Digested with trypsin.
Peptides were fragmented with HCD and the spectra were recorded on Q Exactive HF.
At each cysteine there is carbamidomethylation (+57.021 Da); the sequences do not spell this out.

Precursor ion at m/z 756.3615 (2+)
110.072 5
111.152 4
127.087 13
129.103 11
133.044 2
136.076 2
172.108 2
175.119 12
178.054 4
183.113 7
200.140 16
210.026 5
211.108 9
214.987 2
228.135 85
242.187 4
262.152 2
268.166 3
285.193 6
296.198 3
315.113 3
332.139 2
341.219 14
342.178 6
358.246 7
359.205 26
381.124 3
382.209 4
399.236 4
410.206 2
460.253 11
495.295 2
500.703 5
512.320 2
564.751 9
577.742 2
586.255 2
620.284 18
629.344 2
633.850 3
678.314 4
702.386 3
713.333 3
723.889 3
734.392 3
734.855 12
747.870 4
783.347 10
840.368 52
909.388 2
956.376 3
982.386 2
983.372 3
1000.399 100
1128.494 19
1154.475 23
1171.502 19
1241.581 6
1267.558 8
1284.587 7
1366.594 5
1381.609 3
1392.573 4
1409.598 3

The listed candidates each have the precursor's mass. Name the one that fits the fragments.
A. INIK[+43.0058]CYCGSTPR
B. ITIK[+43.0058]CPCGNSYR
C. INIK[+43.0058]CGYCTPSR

Choose C, INIK[+43.0058]CGYCTPSR. The matched b and y ions number 11 for A, 1 for B and 15 for C.

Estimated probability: 90%
Assignments:
ion	m/z
y8	1000.399
b2	228.135
y7	840.368
y3	359.205
y9-17	1154.475
y9	1171.502
y5	620.284
a2	200.140
b3	341.219
y1	175.119
y4	460.253
y6	783.347
b2-17	211.108
y10-17	1267.558
y10	1284.587
y3-17	342.178
IK[+43.0058] internal	285.193
y8(2+)	500.703
NIK[+43.0058] internal	399.236
CGY internal	381.124
y8-17	983.372
y11-17	1381.609
immonium C(cam)	133.044
y9-17(2+)	577.742
y8-18	982.386
immonium Y	136.076
b4-17	495.295
b4	512.320
y2	262.152
y9(2+)	586.255
K[+43.0058]C internal	332.139